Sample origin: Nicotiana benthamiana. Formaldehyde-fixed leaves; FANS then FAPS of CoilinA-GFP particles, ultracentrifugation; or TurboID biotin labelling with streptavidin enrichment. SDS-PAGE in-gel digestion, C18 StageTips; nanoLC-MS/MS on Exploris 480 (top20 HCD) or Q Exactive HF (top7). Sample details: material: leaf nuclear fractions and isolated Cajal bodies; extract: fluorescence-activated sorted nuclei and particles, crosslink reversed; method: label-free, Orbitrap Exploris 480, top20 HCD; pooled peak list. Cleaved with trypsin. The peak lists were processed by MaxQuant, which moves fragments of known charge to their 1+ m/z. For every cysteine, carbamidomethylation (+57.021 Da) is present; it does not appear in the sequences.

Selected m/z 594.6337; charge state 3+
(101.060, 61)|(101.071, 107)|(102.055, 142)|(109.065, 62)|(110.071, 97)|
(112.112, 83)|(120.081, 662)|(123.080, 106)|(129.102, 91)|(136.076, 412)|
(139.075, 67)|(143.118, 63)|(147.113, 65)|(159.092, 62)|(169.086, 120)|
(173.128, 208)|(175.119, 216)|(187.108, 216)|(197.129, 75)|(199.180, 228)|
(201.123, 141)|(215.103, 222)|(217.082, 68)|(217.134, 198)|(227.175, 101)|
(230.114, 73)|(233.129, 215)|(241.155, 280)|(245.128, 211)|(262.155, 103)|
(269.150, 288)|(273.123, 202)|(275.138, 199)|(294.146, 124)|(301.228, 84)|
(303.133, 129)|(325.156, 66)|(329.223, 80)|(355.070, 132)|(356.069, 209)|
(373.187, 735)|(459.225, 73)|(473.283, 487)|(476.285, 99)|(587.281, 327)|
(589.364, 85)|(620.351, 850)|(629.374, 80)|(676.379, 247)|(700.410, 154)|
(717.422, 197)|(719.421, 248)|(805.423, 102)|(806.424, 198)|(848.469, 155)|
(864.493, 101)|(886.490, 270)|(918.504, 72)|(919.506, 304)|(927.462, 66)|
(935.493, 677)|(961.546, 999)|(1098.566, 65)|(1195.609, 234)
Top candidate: [+26.0157]-STPFQPYSEVFGLQR - fairly confident
Modified residues: an acetaldehyde adduct on the N-terminus; Monoisotopic mass: 1780.8784 Da; Bonds covered: 10 of 14; Neutral mass: 1780.879 Da
Peak assignments: 175.119 (y1) | 473.283 (y4) | 620.351 (y5) | 719.421 (y6) | 848.469 (y7) | 935.493 (y8) | 1098.566 (y9) | 1195.609 (y10) | 215.103 (b2) | 459.225 (b4) | 587.281 (b5) | 294.146 (b3-H2O) | 187.108 (a2) | 373.187 (internal PFQ) | 101.071 (immonium Q) | 102.055 (immonium E) | 120.081 (immonium F) | 136.076 (immonium Y)